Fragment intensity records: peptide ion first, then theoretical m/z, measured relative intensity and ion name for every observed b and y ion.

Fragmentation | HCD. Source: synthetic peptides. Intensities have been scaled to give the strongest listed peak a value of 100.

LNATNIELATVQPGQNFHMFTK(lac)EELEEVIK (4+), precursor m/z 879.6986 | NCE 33
147.113 | 38 = y1
228.134 | 44 = b2
260.197 | 26 = y2
299.171 | 9 = b3
359.265 | 8 = y3
400.219 | 10 = b4
488.308 | 9 = y4
514.262 | 8 = b5
617.350 | 10 = y5
627.346 | 14 = b6
730.435 | 8 = y6
756.389 | 22 = b7
859.477 | 10 = y7
869.473 | 8 = b8
988.520 | 14 = y8
1039.525 | 12 = y26+++
1041.557 | 11 = b10
1076.025 | 10 = y17++
1124.551 | 100 = y18++
1188.636 | 5 = y9
1289.683 | 12 = y10
1436.752 | 16 = y11
1567.792 | 10 = y12
1704.851 | 7 = y13

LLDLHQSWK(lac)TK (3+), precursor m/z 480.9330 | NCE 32
147.113 | 52 = y1
227.175 | 25 = b2
248.160 | 23 = y2
296.676 | 1 = b5++
342.202 | 6 = b3
404.222 | 6 = b7++
493.756 | 100 = y7++
550.298 | 54 = y8++
592.345 | 1 = b5
607.812 | 98 = y9++
634.356 | 18 = y4
664.354 | 96 = y10++
721.388 | 28 = y5
849.446 | 47 = y6
986.505 | 12 = y7
1099.589 | 1 = y8

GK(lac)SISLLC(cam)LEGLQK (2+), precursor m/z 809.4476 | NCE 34
147.113 | 100 = y1
258.145 | 93 = b2
275.171 | 10 = y2
345.177 | 23 = b3
445.277 | 21 = y4
687.404 | 11 = y6
960.518 | 14 = y8
1044.576 | 12 = b9
1230.640 | 39 = b11

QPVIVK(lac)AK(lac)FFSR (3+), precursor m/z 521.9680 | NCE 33
175.119 | 100 = y1
226.119 | 9 = b2
262.151 | 17 = y2
325.187 | 10 = b3
409.219 | 52 = y3
514.282 | 8 = y7++
556.288 | 46 = y4
756.404 | 38 = y5
808.493 | 13 = b7
827.441 | 55 = y6
1027.557 | 16 = y7

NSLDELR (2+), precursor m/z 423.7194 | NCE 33
175.119 | 88 = y1
202.082 | 14 = b2
288.203 | 100 = y2
315.166 | 4 = b3
417.246 | 48 = y3
532.273 | 92 = y4
645.357 | 41 = y5
732.389 | 21 = y6

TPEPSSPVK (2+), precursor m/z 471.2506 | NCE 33
147.113 | 100 = y1
199.108 | 87 = b2
246.181 | 7 = y2
307.679 | 3 = y6++
343.234 | 24 = y3
425.203 | 13 = b4
614.351 | 41 = y6
743.393 | 7 = y7

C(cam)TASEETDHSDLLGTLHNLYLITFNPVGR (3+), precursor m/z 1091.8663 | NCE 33
175.119 | 41 = y1
232.140 | 16 = y2
262.086 | 39 = b2
333.123 | 32 = b3
428.262 | 29 = y4
542.305 | 19 = y5
549.197 | 10 = b5
689.373 | 29 = y6
790.421 | 77 = y7
903.505 | 89 = y8
991.431 | 27 = b18++
1016.589 | 78 = y9
1031.373 | 14 = b9
1047.974 | 11 = b19++
1179.652 | 100 = y10
1233.432 | 13 = b11
1292.736 | 57 = y11
1346.516 | 14 = b12
1406.779 | 74 = y12
1516.622 | 9 = b14
1543.838 | 21 = y13
1814.991 | 11 = y16

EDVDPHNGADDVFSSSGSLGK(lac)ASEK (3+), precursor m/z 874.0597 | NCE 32
147.113 | 36 = y1
182.097 | 5 = y3++
245.077 | 30 = b2
276.155 | 23 = y2
347.146 | 4 = b6++
363.187 | 27 = y3
402.727 | 1 = y7++
434.225 | 49 = y4
459.172 | 15 = b4
556.225 | 4 = b5
583.223 | 9 = b11++
605.302 | 17 = y12++
634.341 | 22 = y5
678.836 | 15 = y13++
691.362 | 100 = y6
749.808 | 2 = b14++
804.446 | 17 = y7
836.840 | 5 = b16++
843.397 | 3 = y16++
891.478 | 41 = y8
907.426 | 1 = y18++
948.500 | 65 = y9
964.448 | 4 = y19++
1035.532 | 33 = y10
1081.503 | 3 = y21++
1122.564 | 66 = y11
1165.439 | 22 = b11
1188.551 | 6 = y23++
1209.596 | 28 = y12
1237.533 | 6 = b24++
1264.508 | 61 = b12
1356.664 | 4 = y13
1411.576 | 4 = b13
1986.831 | 4 = b20